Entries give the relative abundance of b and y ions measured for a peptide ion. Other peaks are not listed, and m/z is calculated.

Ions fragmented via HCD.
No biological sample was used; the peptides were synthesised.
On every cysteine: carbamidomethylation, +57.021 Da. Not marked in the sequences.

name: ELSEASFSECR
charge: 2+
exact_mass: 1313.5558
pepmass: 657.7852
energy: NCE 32
mz_array: [175.119,243.134,330.166,335.150,349.650,459.209,464.192,551.224,698.293,785.325,856.362,985.404,1072.436,1185.521]
intensity_array: [11,21,5,30,2,3,13,40,44,100,84,30,88,2]
ion: ["y1","b2","b3","y2","y5++","b4","y3","y4","y5","y6","y7","y8","y9","y10"]

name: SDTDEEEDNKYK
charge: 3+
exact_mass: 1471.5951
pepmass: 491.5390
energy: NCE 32
mz_array: [147.113,203.066,276.661,304.114,310.176,398.695,438.271,463.217,527.738,552.314,585.251,635.775,667.341,693.289,796.384,925.426,1054.469,1169.496]
intensity_array: [56,80,13,9,29,7,12,17,23,29,51,100,31,27,49,45,28,14]
ion: ["y1","b2","y4++","b3","y2","y6++","y3","y7++","y8++","y4","y9++","y10++","y5","y11++","y6","y7","y8","y9"]

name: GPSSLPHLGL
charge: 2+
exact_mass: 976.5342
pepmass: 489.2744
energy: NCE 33
mz_array: [132.102,155.081,189.123,242.114,302.207,325.205,329.146,338.674,395.216,439.266,442.230,460.764,536.319,649.403,676.341,736.435,823.467]
intensity_array: [3,45,6,13,5,2,3,3,2,21,2,14,100,12,3,14,35]
ion: ["y1","b2","y2","b3","y3","y6++","b4","b7++","b8++","y4","b5","y9++","y5","y6","b7","y7","y8"]

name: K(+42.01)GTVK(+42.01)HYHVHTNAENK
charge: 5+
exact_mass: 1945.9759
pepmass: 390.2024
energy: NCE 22
mz_array: [147.113,228.134,231.121,261.156,329.182,390.198,424.560,450.550,458.242,461.235,496.257,507.252,518.272,519.936,540.274,636.336]
intensity_array: [8,9,10,28,8,100,7,12,10,12,52,16,7,25,2,3]
ion: ["y1","b2","y4++","y2","b3","y3","b10+++","y11+++","b11+++","y4","b12+++","y12+++","b8++","b13+++","y13+++","b10++"]